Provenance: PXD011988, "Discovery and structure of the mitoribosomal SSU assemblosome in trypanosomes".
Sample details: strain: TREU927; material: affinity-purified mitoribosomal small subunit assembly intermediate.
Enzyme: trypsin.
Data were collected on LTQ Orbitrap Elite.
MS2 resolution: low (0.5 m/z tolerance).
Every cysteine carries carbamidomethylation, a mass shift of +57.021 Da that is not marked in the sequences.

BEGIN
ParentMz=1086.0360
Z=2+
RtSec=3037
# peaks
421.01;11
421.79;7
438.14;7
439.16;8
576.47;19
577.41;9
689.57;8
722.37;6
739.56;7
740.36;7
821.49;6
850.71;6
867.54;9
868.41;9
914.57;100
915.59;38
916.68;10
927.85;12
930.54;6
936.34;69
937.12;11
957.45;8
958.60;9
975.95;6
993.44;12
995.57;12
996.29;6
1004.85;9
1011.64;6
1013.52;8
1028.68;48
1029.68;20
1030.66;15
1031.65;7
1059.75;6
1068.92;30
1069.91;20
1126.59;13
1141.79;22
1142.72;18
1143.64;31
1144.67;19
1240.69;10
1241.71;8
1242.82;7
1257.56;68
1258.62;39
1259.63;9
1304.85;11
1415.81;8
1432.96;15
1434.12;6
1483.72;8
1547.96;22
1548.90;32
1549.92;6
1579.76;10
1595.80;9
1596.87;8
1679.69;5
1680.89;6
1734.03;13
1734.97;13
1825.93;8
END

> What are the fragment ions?
914.57 = y8, 936.34 = y15^2, 1257.56 = b9, 1028.68 = y9, 1258.62 = b9 M+1, 915.59 = y8 M+1, 1143.64 = b8, 1547.96 = y13, 1141.79 = y10, 1029.68 = y9 M+1, 576.47 = y5, 1144.67 = b8 M+1, 1142.72 = y10 M+1, 1432.96 = y12, 1126.59 = b8-NH3, 1734.03 = y14, 1734.97 = y14 M+1, 993.44 = y16^2, 1304.85 = y11, 1240.69 = b9-NH3, 1595.80 = b12, 577.41 = y5 M+1, 867.54 = b6 or y14^2, 1013.52 = b7-NH3, 689.57 = y6, 1596.87 = b12 M+1, 1241.71 = b9-NH3 M+1, 1415.81 = y12-NH3, 739.56 = b5, 1011.64 = y9-NH3, 722.37 = b5-NH3, 1434.12 = y12 M+1

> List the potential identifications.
{"WNHWDQYLNPQITQSIK": 0.99}

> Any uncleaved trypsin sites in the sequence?
No missed cleavages.

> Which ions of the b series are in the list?
b5, b8, b9 and b12.